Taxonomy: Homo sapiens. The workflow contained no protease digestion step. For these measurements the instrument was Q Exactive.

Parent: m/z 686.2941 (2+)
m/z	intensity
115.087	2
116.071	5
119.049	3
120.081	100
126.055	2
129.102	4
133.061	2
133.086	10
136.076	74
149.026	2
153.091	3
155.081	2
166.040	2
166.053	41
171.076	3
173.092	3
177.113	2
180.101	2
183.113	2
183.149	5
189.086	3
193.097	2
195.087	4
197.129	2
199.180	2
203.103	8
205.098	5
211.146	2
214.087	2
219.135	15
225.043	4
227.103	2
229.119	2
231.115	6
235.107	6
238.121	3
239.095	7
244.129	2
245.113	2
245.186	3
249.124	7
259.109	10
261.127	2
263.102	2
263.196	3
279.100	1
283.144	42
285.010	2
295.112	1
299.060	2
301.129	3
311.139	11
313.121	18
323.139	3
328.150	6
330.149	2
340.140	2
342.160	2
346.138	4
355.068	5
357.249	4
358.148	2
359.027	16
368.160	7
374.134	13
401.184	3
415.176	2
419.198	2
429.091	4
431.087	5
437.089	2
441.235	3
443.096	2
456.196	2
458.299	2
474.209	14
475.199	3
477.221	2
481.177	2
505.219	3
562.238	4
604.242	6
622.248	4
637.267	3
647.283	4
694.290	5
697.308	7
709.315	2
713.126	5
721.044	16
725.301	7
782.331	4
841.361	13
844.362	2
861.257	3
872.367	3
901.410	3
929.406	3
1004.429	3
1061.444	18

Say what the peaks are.
immonium F	120.081
y2	133.061
immonium Y	136.076
int(HG)	195.087
int(FG)	205.098
a2	283.144
int(YH)	301.129
b2	311.139
int(GYH)	358.148
b3	368.160
y5	474.209
int(FGYH)	505.219
y6	637.267
y7	694.290
y8	841.361
y9	1004.429
y10	1061.444

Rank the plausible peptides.
YFGYFGYHGFGG
Probability: 0.99

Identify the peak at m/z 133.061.
At m/z 133.061 the ion is y2, which denotes the last 2 residues (GG), charge 1+.

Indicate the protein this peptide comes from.
Enamelin (ENAM, Q9NRM1), residues 199 to 210.

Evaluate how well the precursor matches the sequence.
The deviation from the calculated m/z of 686.2933 is +1.2 ppm.

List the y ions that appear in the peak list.
y2, y5, y6, y7, y8, y9 and y10.